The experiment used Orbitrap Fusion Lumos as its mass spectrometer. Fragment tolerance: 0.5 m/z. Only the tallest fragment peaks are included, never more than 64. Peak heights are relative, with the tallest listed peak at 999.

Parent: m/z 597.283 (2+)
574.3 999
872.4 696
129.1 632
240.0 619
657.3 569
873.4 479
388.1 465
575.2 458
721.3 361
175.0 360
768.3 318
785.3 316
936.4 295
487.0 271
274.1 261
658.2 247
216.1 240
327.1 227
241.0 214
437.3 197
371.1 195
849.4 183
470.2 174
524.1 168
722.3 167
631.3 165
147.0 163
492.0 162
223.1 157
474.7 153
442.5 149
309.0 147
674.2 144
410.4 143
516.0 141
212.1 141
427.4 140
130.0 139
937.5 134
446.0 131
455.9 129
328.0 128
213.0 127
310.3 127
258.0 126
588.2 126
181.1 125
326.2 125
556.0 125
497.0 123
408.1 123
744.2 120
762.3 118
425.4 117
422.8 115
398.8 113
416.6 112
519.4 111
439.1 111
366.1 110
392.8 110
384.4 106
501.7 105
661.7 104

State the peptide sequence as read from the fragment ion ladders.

The precursor ion at m/z 597.283 carries charge 2+, so its neutral mass is 1192.551 Da.

y ladder from the C-terminus, baseline water + proton = 19.018:
y1 175.0: +156.0 = R
y2 274.1: +99.1 = V
y3 388.1: +114.0 = N
y? 574.3: +186.2 = a gap, perhaps W, or A + D, or E + G, or S + V
y? 721.3: +147.0 = perhaps F, or M(+15.99)
y? 849.4: +128.1 = K/Q
y? 936.4: +87.0 = S
End of the y ladder to MH+: 257.2 = a gap, perhaps A + W, or E + K/Q, or R + T

Reading, N- to C-terminus: [257.2 Da]S(K/Q)[147.0 Da][186.2 Da]NVR (unresolved stretches are given as masses).

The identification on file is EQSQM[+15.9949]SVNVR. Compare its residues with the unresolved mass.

257.2 = EQ (calculated 257.101)
147.0 = M[+15.9949] (calculated 147.035)
186.2 = SV (calculated 186.100)
The peptide's calculated mass is 1192.551 Da.

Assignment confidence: 0.99
Fragment annotation: y5 (574.3); b2-H2O (240.0); y3 (388.1); y5 isotope (575.2); y6 (721.3); y1 (175.0); y8 (936.4); y2 (274.1); b3-H2O (327.1); y7 (849.4); y4-NH3 (470.2); y6 isotope (722.3); y8 isotope (937.5); b2 (258.0); parent-H2O²⁺ (588.2)